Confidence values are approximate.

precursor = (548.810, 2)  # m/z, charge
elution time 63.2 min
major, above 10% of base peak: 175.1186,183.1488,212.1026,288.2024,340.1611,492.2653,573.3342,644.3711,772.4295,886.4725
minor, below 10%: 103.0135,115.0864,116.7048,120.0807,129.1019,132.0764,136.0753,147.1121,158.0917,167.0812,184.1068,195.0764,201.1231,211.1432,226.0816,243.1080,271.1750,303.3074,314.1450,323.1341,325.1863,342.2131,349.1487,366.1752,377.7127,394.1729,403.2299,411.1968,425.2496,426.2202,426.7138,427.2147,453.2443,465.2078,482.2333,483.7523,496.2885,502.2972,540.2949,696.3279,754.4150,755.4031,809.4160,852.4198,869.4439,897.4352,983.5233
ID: LPNQAAVDLR, 99%
Modifications: none | Calculated monoisotopic mass: 1095.6037 Da | Intensity explained: 86% | Bond coverage: 9 of 9 | Source protein: Protocadherin fat-like protein (L7VWL0) | Protein positions: 303-312 | Protein's organism: Stylophora pistillata | Residues whose order the peaks leave open: none
Fragment annotation: 175.1186 y1, 288.2024 y2, 403.2299 y3, 502.2972 y4, 573.3342 y5, 644.3711 y6, 772.4295 y7, 886.4725 y8, 983.5233 y9, 492.2653 y9++, 211.1432 b2, 325.1863 b3, 453.2443 b4, 809.4160 b8, 158.0917 y1-NH3, 271.1750 y2-NH3, 754.4150 y7-H2O, 755.4031 y7-NH3, 377.7127 y7-H2O++, 869.4439 y8-NH3, 483.7523 y9-NH3++, 183.1488 a2, 425.2496 a4, 540.2949 p-NH3++, 184.1068 int. PN-CO, 212.1026 int. PN, 243.1080 int. NQ, 314.1450 int. NQA, 340.1611 int. PNQ, 411.1968 int. PNQA, 482.2333 int. PNQAA

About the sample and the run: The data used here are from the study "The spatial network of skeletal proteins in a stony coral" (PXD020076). Source species: Stylophora pistillata. The proteins had been digested by trypsin. The instrument used was Q Exactive HF.